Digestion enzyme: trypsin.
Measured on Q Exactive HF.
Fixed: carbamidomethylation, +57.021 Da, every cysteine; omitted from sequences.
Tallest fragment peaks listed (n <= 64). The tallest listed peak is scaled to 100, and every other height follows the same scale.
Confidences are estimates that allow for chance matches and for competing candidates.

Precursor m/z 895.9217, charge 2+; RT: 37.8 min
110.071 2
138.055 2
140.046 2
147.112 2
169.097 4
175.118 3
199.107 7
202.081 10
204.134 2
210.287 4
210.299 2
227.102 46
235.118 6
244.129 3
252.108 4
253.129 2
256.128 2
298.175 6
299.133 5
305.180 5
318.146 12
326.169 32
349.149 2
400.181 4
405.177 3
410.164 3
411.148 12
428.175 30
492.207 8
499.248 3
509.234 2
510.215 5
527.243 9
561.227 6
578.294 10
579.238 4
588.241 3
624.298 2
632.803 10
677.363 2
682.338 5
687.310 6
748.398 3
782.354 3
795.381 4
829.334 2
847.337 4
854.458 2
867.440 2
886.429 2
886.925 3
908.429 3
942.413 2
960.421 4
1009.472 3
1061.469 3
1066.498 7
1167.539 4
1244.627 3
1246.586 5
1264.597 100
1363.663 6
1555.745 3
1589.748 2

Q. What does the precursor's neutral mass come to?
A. It comes to 1789.829 Da, via (m/z − 1.00728) × 2.

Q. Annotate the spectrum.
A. 147.112: y1 +K, 204.134: y2 +G, 305.180: y3 +T, 578.294: y5 +CI, 677.363: y6 +V, 748.398: y7 +A, 908.429: y8 +C, 1009.472: y9 +T, 1066.498: y10 +G, 1167.539: y11 +T, 1264.597: y12 +P, 632.803: y12++, 1363.663: y13 +V, 682.338: y13++, 1589.748: y15 +PE, 795.381: y15++, 202.081: b2 +SN, 299.133: b3 +P, 428.175: b4 +E, 527.243: b5 +V, 624.298: b6 +P, 1246.586: y12-H2O, 410.164: b4-H2O, 411.148: b4-NH3, 509.234: b5-H2O, 510.215: b5-NH3, 400.181: a4, 499.248: a5, 199.107: internal PT, 227.102: internal PE, 256.128: internal PTG, 298.175: internal VPT, 326.169: internal PEV, 588.241: internal PTGTCA

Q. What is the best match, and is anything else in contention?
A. SNPEVPTGTCAVCITGK (confidence 0.99)